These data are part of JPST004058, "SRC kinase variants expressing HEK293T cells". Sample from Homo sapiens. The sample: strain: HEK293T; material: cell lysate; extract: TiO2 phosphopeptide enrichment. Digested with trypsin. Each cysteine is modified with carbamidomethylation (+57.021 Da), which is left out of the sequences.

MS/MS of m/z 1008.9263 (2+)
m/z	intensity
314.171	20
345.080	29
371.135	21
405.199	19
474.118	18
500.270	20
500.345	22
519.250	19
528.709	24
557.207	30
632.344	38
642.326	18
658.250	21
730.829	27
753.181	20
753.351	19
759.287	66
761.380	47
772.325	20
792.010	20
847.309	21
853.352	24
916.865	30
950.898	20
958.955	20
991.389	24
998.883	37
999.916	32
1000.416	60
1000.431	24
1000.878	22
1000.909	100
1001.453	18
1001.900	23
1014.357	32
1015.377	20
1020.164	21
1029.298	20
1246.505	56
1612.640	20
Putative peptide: ALEY(+79.97)TIY(+79.97)NQELNETR, 98%
Source protein: Structural maintenance of chromosomes protein 3 (SMC3, Q9UQE7)
Peak identities: 519.250 = y4, 632.344 = y5, 761.380 = y6, 1246.505 = y9, 730.829 = y11++, 916.865 = y13++, 314.171 = b3, 557.207 = b4, 658.250 = b5, 1014.357 = b7, 1612.640 = b12, 999.916 = prec-H2O++, 1000.416 = prec-NH3++